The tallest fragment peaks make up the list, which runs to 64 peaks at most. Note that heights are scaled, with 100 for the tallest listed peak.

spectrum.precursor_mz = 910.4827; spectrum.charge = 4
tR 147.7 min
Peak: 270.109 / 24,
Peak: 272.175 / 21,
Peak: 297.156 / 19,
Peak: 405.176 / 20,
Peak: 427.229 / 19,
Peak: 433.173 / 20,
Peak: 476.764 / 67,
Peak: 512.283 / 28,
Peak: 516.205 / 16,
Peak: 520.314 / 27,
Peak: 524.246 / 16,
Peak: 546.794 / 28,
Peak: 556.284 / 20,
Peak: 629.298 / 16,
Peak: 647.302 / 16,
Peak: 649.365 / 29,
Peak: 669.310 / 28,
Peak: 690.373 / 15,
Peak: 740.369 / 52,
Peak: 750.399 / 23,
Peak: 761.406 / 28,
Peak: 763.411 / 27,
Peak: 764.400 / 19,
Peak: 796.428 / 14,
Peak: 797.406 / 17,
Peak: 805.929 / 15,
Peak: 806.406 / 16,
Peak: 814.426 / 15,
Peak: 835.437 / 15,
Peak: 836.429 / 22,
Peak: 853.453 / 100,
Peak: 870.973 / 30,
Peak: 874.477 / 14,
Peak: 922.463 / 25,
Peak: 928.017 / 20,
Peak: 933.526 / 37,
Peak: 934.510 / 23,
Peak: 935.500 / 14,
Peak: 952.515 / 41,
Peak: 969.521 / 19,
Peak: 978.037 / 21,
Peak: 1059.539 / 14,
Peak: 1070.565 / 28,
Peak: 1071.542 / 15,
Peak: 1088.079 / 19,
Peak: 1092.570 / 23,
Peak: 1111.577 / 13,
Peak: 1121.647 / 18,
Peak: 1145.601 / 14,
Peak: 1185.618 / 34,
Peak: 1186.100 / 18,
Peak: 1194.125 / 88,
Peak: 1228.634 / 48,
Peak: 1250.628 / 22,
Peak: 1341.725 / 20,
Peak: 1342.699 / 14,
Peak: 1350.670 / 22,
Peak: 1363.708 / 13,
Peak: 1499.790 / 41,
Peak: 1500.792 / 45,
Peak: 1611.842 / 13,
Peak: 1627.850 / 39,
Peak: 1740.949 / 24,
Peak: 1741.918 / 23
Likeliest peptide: AGAGGNIGAALVASAAPDGYTLLQGTIGTHGINPTLYR
Confidence in the match: 90%
Modified residues: none
Mass error: +4.5 ppm
Cleavages seen: 16 of 37
Protein: Extra-cytoplasmic solute receptor (bugT, Q1LDG3)
Protein's organism: Cupriavidus metallidurans
Neutral mass: 3637.902 Da
Fragment matches: {"internal PDG": 270.109, "internal PDGY": 433.173, "b(7)-NH3": 524.246, "internal PDGYTL": 647.302, "y(5)": 649.365, "b(10)": 740.369, "y(14)^2": 750.399, "y(6)": 763.411, "y(22)^3": 796.428, "y(15)-NH3^2": 805.929, "y(15)^2": 814.426, "b(11)-H2O": 835.437, "b(11)-NH3": 836.429, "b(11)": 853.453, "y(16)^2": 870.973, "y(8)": 933.526, "b(12)-H2O": 934.510, "b(12)-NH3": 935.500, "b(12)": 952.515, "y(18)-NH3^2": 969.521, "y(18)^2": 978.037, "y(9)": 1070.565, "y(20)^2": 1088.079, "b(14)-H2O": 1092.570, "y(21)^2": 1145.601, "y(22)-NH3^2": 1185.618, "y(22)^2": 1194.125, "y(11)": 1228.634, "y(12)": 1341.725, "y(14)": 1499.790, "y(14) isotope": 1500.792, "y(15)": 1627.850, "y(16)": 1740.949}

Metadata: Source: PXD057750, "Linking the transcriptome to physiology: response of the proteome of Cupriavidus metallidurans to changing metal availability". The sample under study is from Cupriavidus metallidurans CH34. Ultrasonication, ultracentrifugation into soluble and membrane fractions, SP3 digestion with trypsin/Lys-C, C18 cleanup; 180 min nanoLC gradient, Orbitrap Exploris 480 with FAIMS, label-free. Sample conditions: medium: Tris-buffered mineral salt medium with sodium gluconate. The peptides result from digestion with trypsin. Mass spectrometer: Orbitrap Exploris 480. Fragmentation method: HCD.